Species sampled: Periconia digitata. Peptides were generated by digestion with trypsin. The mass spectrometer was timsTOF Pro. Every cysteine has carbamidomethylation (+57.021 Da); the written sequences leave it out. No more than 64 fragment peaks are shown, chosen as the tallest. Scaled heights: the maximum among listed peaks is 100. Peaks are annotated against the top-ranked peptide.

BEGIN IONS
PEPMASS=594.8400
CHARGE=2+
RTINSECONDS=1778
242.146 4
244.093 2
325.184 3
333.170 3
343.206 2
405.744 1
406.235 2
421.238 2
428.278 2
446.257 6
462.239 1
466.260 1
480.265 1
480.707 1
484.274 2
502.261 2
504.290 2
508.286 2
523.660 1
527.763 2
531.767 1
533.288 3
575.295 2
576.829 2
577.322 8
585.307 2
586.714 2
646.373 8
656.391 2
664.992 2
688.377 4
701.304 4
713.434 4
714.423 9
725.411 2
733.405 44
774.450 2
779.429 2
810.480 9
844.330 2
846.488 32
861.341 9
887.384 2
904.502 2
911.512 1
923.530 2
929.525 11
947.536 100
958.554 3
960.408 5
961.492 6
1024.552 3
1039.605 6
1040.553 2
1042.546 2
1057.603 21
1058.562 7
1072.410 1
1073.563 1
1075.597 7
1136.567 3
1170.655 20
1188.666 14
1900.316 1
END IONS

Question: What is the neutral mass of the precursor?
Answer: 1187.665 Da; that is (m/z − 1.00728) times 2.

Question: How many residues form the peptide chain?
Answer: Residues: 11.

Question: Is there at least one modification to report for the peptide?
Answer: No.

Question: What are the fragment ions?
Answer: 333.170 (y3) | 446.257 (y4) | 533.288 (y5) | 646.373 (y6) | 733.405 (y7) | 846.488 (y8) | 947.536 (y9) | 1075.597 (y10) | 242.146 (b2) | 656.391 (b6) | 929.525 (y9-H2O) | 1058.562 (y10-NH3) | 325.184 (b3-H2O) | 725.411 (b7-H2O) | 1024.552 (b10-H2O)

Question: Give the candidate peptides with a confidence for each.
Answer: LQTLSLSLADK
How sure: very high, 99%

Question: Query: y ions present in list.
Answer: y3, y4, y5, y6, y7, y8, y9 and y10.